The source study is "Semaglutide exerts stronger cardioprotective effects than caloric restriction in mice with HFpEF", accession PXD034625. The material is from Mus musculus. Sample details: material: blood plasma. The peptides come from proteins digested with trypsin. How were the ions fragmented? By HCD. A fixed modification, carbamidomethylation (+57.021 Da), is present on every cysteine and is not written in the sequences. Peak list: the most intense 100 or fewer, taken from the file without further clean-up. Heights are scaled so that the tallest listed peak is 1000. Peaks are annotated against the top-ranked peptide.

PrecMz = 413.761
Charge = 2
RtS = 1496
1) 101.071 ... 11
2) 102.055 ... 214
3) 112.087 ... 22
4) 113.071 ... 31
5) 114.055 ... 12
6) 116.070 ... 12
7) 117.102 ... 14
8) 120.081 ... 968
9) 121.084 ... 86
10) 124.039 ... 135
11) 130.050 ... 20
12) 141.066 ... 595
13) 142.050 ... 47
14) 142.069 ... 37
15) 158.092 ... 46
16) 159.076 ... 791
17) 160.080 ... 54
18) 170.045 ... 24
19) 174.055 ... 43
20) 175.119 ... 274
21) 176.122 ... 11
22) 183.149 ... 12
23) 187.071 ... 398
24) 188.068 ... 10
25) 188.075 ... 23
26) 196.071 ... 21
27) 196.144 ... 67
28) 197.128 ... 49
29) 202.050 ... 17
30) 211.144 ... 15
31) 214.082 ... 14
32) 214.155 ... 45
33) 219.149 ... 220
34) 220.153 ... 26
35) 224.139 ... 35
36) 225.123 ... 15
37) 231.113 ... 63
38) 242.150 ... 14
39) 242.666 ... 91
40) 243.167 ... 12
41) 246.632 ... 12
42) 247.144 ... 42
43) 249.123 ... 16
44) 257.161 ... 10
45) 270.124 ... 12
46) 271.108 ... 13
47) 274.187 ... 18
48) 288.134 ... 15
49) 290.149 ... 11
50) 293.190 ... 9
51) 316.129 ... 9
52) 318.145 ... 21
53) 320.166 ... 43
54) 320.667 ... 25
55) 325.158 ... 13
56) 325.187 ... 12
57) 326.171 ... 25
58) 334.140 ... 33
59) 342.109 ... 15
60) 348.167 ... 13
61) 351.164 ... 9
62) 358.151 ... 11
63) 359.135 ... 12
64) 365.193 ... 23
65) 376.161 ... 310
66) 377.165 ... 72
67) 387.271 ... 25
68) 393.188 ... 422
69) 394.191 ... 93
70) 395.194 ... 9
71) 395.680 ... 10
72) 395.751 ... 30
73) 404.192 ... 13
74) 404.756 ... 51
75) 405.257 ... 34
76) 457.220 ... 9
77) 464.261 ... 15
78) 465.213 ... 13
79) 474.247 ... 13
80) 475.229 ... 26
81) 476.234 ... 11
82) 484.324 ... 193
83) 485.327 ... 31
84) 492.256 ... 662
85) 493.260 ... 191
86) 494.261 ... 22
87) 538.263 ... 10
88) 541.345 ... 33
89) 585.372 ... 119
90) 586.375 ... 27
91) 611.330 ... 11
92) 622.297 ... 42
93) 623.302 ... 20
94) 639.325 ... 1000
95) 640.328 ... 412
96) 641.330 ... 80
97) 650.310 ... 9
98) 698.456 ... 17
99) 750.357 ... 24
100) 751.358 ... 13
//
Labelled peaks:
| m/z | ion |
|---|---|
| 101.071 | a1 |
| 112.087 | Imm-R-NH3 |
| 158.092 | y1-NH3 |
| 175.119 | y1 |
| 176.122 | y1 isotope |
| 214.155 | a2 |
| 224.139 | b2-H2O |
| 225.123 | b2-NH3 |
| 242.150 | b2 |
| 242.666 | y4++ |
| 243.167 | y4++ isotope |
| 257.161 | y2-NH3 |
| 274.187 | y2 |
| 293.190 | y5++ |
| 325.187 | b3-H2O |
| 326.171 | b3-NH3 |
| 387.271 | y3 |
| 404.756 | p-H2O++ |
| 405.257 | p-H2O++ isotope |
| 484.324 | y4 |
| 485.327 | y4 isotope |
| 585.372 | y5 |
| 586.375 | y5 isotope |
| 698.456 | y6 |
Proposed sequence: QLTPLVR
Probability correct: 0.90
Also possible: -
Modified residues: none; Formula: C37H67N11O10; Monoisotopic mass: 825.5072 Da; Cleavages seen: 6 of 6; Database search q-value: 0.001; Source protein: Apolipoprotein A-II (Apoa2, P09813); Location: 71-77; Cleavage: one end was not made by the enzyme; Order not fixed by the main ion series: none